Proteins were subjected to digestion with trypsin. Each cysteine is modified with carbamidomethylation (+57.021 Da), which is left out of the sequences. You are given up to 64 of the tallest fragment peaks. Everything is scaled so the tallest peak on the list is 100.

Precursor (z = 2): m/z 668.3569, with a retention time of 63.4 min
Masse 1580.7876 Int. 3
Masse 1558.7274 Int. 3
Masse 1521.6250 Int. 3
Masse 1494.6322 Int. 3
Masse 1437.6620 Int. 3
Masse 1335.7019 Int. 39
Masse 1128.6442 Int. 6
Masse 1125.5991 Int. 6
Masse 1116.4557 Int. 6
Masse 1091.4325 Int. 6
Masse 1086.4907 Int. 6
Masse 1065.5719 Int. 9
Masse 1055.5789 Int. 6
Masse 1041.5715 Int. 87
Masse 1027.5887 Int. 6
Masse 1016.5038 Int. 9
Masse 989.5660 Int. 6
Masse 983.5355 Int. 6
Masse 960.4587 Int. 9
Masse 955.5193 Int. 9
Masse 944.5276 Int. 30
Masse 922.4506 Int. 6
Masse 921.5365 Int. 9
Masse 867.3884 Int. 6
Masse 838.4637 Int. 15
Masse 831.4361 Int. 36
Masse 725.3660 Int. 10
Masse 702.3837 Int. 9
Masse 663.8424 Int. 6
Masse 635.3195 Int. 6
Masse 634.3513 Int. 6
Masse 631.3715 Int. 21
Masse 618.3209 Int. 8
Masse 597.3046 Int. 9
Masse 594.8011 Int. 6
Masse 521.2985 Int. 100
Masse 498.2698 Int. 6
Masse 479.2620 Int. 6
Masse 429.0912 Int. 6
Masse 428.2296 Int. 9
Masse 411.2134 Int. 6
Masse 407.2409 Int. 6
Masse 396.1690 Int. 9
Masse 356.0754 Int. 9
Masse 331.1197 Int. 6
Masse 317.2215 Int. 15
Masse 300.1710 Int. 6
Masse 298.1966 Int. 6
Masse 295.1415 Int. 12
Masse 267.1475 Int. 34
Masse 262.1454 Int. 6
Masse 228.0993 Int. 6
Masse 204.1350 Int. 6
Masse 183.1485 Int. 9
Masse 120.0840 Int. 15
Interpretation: FFPLEAWQIGK
Estimated confidence: 99%
Mods: none
Precursor error: -2.3 ppm
Share of listed intensity explained: 51%
Bond coverage: 6 of 10
Measured neutral mass: 1334.699 Da
Ion assignments:
Masse 1580.7876 Int. 3 = unknown
Masse 1558.7274 Int. 3 = unknown
Masse 1521.6250 Int. 3 = unknown
Masse 1494.6322 Int. 3 = unknown
Masse 1437.6620 Int. 3 = unknown
Masse 1335.7019 Int. 39 = unknown
Masse 1128.6442 Int. 6 = unknown
Masse 1125.5991 Int. 6 = unknown
Masse 1116.4557 Int. 6 = unknown
Masse 1091.4325 Int. 6 = unknown
Masse 1086.4907 Int. 6 = unknown
Masse 1065.5719 Int. 9 = unknown
Masse 1055.5789 Int. 6 = unknown
Masse 1041.5715 Int. 87 = y(9)
Masse 1027.5887 Int. 6 = unknown
Masse 1016.5038 Int. 9 = unknown
Masse 989.5660 Int. 6 = unknown
Masse 983.5355 Int. 6 = unknown
Masse 960.4587 Int. 9 = unknown
Masse 955.5193 Int. 9 = unknown
Masse 944.5276 Int. 30 = y(8)
Masse 922.4506 Int. 6 = unknown
Masse 921.5365 Int. 9 = unknown
Masse 867.3884 Int. 6 = unknown
Masse 838.4637 Int. 15 = unknown
Masse 831.4361 Int. 36 = y(7)
Masse 725.3660 Int. 10 = int(PLEAWQ)
Masse 702.3837 Int. 9 = y(6)
Masse 663.8424 Int. 6 = unknown
Masse 635.3195 Int. 6 = unknown
Masse 634.3513 Int. 6 = unknown
Masse 631.3715 Int. 21 = unknown
Masse 618.3209 Int. 8 = unknown
Masse 597.3046 Int. 9 = int(PLEAW)
Masse 594.8011 Int. 6 = unknown
Masse 521.2985 Int. 100 = y(9)^2
Masse 498.2698 Int. 6 = unknown
Masse 479.2620 Int. 6 = unknown
Masse 429.0912 Int. 6 = unknown
Masse 428.2296 Int. 9 = int(WQI)
Masse 411.2134 Int. 6 = unknown
Masse 407.2409 Int. 6 = unknown
Masse 396.1690 Int. 9 = unknown
Masse 356.0754 Int. 9 = unknown
Masse 331.1197 Int. 6 = unknown
Masse 317.2215 Int. 15 = y(3)
Masse 300.1710 Int. 6 = unknown
Masse 298.1966 Int. 6 = unknown
Masse 295.1415 Int. 12 = b(2)
Masse 267.1475 Int. 34 = a(2)
Masse 262.1454 Int. 6 = unknown
Masse 228.0993 Int. 6 = unknown
Masse 204.1350 Int. 6 = y(2)
Masse 183.1485 Int. 9 = unknown
Masse 120.0840 Int. 15 = unknown